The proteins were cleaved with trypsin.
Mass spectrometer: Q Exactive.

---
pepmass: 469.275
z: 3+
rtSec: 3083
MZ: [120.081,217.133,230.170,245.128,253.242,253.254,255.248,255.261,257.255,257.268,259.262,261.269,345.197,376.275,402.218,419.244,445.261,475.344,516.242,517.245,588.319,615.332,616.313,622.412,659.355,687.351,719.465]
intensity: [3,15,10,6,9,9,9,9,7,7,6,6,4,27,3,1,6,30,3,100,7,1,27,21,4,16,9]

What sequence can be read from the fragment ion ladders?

The precursor is at m/z 469.275, its charge is 3+, and its neutral mass is 1404.803 Da.

In the y series, reading runs from the C-terminus and begins at water plus a proton (19.018):
y1 376.275: +357.257 = K(+229.16)
y2 475.344: +99.069 = V
y3 622.412: +147.068 = F
y4 719.465: +97.053 = P
From the end of the y ladder to the whole peptide (MH+): 686.35 = a gap, left open

b series read N-terminus first; origin at a proton (1.007):
b1 345.197: +344.190 = D with the terminal +229.16
b2 402.218: +57.021 = G
b3 517.245: +115.027 = D
b4 616.313: +99.068 = V
b5 687.351: +71.038 = A

The sequence assigned to this spectrum is [+229.1629]-DGDVAPFVK[+229.1629], and its computed mass is 1404.802 Da.

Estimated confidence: high, 99%
Fragment ions: y1+ 376.28, y2+ 475.34, y3+ 622.41, y4+ 719.47, b1+ 345.20, b2+ 402.22, b3+ 517.25, b4+ 616.31, b5+ 687.35, a4+ 588.32, a5+ 659.36, int(PF-CO) 217.13, int(PF) 245.13, Imm-F 120.08, whole tag 230.17